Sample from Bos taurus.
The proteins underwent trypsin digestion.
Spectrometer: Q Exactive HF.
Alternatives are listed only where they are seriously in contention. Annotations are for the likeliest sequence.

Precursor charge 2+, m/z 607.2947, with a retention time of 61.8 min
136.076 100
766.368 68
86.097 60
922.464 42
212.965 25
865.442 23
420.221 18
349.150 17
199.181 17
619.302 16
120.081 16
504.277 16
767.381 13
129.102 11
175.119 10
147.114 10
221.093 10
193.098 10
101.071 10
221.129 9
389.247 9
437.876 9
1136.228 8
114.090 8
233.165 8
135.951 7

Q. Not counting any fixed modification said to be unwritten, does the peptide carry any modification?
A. Negative.

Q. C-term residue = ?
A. R (arginine).

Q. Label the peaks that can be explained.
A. {"L/I immonium": 86.097, "a2": 101.071, "F immonium": 120.081, "Y immonium": 136.076, "y1": 175.119, "internal GY-CO": 193.098, "internal GY": 221.093, "b4": 349.150, "y3": 389.247, "y4": 504.277, "y5": 619.302, "y6": 766.368, "y7": 865.442, "y8": 922.464}

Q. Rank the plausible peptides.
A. AGYGVFDDITR, 99%